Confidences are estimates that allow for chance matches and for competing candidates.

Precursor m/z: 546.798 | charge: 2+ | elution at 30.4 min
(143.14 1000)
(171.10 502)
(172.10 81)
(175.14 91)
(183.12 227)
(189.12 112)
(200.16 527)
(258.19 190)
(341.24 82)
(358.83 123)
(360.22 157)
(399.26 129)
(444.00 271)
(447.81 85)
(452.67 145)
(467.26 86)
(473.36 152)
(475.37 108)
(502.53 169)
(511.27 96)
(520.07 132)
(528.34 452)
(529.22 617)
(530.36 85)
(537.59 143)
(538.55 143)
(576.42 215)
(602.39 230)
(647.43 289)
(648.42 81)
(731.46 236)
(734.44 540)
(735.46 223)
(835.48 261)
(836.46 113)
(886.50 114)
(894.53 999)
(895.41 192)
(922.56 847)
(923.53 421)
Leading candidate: GLSTSATTNLK
Probability correct: 50%
Other contenders: GISTSATTNLK (prob. 50%)
I/L variants: identical fragment masses.
Peaks accounted for (first sequence): 143.14: a2; 171.10: b2; 258.19: b3; 341.24: b4-H2O; 475.37: y4; 576.42: y5; 647.43: y6; 648.42: y6+i; 734.44: y7; 735.46: y7+i; 835.48: y8; 836.46: y8+i; 922.56: y9; 923.53: y9+i

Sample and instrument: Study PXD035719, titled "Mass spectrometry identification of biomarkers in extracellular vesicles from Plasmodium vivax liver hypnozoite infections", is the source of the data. The sample: material: plasma extracellular vesicles. Protein digestion was performed with trypsin. Spectra were recorded on Orbitrap Fusion Lumos using HCD fragmentation. Expect fragment mass errors of up to 0.5 m/z.